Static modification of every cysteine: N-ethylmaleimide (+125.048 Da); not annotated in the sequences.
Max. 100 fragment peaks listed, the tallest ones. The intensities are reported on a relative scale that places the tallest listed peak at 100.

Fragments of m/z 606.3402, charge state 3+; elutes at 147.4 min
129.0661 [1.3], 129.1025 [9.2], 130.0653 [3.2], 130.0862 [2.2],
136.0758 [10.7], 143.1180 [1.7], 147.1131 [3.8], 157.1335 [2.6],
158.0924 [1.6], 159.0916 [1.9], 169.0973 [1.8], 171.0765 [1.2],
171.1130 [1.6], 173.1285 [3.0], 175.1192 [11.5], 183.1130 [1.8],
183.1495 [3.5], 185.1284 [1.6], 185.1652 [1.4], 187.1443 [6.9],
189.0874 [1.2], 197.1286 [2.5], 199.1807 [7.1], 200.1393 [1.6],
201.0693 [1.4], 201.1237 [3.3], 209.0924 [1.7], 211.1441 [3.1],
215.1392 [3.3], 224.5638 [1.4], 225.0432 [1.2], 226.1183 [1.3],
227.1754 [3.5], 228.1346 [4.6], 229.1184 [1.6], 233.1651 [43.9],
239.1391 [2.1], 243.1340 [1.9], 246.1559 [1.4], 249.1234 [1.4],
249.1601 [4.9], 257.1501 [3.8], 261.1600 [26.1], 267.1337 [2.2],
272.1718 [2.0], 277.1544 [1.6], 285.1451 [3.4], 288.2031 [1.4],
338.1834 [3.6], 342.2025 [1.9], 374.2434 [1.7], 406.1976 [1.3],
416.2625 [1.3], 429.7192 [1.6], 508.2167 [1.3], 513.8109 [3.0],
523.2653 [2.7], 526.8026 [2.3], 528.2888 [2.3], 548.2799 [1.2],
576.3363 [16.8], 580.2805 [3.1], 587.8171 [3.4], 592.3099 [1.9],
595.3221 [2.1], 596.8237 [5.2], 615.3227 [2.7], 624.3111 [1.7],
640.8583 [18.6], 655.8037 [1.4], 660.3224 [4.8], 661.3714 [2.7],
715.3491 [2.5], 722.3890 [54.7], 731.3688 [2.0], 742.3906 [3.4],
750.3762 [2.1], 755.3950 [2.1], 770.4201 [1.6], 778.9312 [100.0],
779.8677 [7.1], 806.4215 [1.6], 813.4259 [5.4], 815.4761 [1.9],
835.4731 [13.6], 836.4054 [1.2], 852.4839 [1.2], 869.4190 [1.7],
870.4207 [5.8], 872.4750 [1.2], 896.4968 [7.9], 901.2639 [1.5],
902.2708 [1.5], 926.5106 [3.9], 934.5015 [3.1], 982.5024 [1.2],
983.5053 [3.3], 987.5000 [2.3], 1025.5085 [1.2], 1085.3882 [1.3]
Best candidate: FLLYEVRPAISPQQR (secure)
Modified residues: none
Formula: C84H133N23O22
Calculated mass: 1815.9996 Da
Error: -0.4 ppm
Share of listed intensity explained: 66%
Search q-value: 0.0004
Source protein: Probable E3 ubiquitin-protein ligase HERC2 (HERC2, Q9VR91)
Residues: 1601-1615
Taxon: Drosophila melanogaster
Identified fragments: 136.0758 = Imm-Y, 157.1335 = internal-AI-CO, 158.0924 = y1-NH3, 169.0973 = internal-PA, 173.1285 = internal-IS-CO, 175.1192 = y1, 183.1130 = internal-IS-H2O, 185.1284 = internal-AI, 199.1807 = internal-LL-CO, 201.1237 = internal-IS, 226.1183 = internal-PQ, 227.1754 = internal-LL, 229.1184 = internal-EV, 233.1651 = a2, 249.1601 = internal-LY-CO, 261.1600 = b2, 277.1544 = internal-LY, 374.2434 = b3, 406.1976 = internal-LYE, 526.8026 = y9 2+, 528.2888 = y4, 548.2799 = internal-YEVR, 576.3363 = y10 2+, 615.3227 = y5, 640.8583 = y11 2+, 722.3890 = y12 2+, 770.4201 = y13-NH3 2+, 778.9312 = y13 2+, 835.4731 = y14 2+, 896.4968 = y8

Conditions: Sample origin: Drosophila melanogaster. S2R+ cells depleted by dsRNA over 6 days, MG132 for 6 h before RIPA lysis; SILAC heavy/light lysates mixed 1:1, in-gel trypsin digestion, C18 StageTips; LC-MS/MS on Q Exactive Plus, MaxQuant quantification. The sample: strain: S2R+; material: cells; genotype: control knockdown (lacZ dsRNA). Cleaved with trypsin. Peptides were fragmented with HCD and the spectra were recorded on Q Exactive Plus.